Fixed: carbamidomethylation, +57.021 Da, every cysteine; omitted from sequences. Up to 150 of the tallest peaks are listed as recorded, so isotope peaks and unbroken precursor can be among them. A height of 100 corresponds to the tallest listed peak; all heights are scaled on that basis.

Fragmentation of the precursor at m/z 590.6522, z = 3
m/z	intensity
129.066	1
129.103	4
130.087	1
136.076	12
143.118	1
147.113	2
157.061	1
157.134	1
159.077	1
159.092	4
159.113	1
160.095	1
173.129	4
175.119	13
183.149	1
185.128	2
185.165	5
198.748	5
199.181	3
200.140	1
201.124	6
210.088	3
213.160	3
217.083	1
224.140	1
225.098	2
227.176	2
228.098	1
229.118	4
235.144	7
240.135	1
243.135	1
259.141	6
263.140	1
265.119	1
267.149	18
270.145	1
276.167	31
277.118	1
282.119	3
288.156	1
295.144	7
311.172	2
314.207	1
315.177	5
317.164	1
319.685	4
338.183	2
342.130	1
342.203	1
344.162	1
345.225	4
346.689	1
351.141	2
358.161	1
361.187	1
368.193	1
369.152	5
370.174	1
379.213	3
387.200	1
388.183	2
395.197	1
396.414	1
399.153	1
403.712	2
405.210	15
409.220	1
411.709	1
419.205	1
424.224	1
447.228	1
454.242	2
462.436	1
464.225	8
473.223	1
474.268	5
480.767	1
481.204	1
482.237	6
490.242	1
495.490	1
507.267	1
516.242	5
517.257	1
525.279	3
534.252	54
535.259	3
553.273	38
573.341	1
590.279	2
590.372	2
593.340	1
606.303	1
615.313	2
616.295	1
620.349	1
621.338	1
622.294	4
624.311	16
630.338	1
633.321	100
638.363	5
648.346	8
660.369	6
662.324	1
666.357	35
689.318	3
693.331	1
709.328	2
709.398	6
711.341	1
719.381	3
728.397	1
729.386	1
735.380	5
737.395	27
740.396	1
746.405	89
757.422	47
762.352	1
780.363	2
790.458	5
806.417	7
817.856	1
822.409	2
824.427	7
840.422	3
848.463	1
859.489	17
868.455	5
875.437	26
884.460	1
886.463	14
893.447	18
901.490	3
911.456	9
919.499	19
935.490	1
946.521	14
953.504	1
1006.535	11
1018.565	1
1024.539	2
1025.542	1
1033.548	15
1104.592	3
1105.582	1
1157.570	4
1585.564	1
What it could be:
1. GSHSLAIASSLLVEETR (99%)
Chemical formula: C75H128N22O27
Share of listed intensity explained: 67%
Cleavages seen: 14 of 16
Order taken from the database: G1-H3
Peak annotations: 175.12 y1, 276.17 y2, 405.21 y3, 534.25 y4, 633.32 y5, 317.16 y5++, 746.41 y6, 859.49 y7, 946.52 y8, 1033.55 y9, 1104.59 y10, 282.12 b3, 369.15 b4, 482.24 b5, 553.27 b6, 666.36 b7, 737.40 b8, 824.43 b9, 911.46 b10, 1024.54 b11, 259.14 y2-NH3, 387.20 y3-H2O, 388.18 y3-NH3, 516.24 y4-H2O, 615.31 y5-H2O, 616.30 y5-NH3, 728.40 y6-H2O, 351.14 b4-H2O, 464.23 b5-H2O, 648.35 b7-H2O, 719.38 b8-H2O, 806.42 b9-H2O, 403.71 b9-H2O++, 893.45 b10-H2O, 447.23 b10-H2O++, 1006.54 b11-H2O, 454.24 a5, 525.28 a6, 638.36 a7, 709.40 a8, 157.13 int(LA-CO), 159.08 int(AS), 173.13 int(SL-CO), 185.13 int(LA), 185.17 int(LV-CO), 199.18 int(LL-CO), 201.12 int(SL), 213.16 int(LV), 225.10 int(SH), 227.18 int(LL), 229.12 int(VE), 270.15 int(SSL-H2O), 288.16 int(SSL), 314.21 int(SLL), 338.18 int(HSL), 342.20 int(LVE), 358.16 int(VEE), 409.22 int(HSLA), 535.26 y4 isotope, 1025.54 b11 isotope

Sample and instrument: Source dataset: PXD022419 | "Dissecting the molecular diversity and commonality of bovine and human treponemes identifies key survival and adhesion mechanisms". Sample conditions: organism: Treponema phagedenis; material: cell pellet. Enzymatic digestion was performed using trypsin. For these measurements the instrument was Q Exactive.